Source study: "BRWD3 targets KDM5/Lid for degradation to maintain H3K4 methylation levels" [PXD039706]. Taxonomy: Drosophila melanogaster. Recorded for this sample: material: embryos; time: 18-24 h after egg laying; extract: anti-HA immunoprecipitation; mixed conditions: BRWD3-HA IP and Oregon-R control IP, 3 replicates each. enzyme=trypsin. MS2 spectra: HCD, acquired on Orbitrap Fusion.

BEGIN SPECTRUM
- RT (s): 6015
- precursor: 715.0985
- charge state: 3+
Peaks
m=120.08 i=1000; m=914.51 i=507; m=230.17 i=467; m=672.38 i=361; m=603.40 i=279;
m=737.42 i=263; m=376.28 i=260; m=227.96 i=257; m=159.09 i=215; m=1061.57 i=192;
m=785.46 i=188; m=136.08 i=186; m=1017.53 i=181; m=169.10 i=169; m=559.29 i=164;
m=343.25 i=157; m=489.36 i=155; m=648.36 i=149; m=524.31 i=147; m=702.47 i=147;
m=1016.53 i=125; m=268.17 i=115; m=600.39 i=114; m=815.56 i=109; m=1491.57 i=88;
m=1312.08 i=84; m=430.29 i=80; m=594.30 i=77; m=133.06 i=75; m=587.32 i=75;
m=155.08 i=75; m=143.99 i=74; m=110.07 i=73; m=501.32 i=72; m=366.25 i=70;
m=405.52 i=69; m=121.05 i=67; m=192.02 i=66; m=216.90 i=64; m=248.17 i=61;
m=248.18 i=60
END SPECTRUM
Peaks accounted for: 376.28 y1, 489.36 y2, 603.40 y3, 702.47 y4, 815.56 y5, 559.29 b3, 672.38 b4, 785.46 b5, 914.51 b6, 1061.57 b7, 169.10 internal-PA, 268.17 internal-PAV, 120.08 imm. F, 230.17 cleaved tag
Possible identities:
#1 (tmt)-EAEIIEFPAVLVNLK(tmt) (prob. 0.99)
Explained intensity: 58%; Bond coverage: 10 of 14; Protein's organism: Drosophila melanogaster; Neutral mass: 2142.274 Da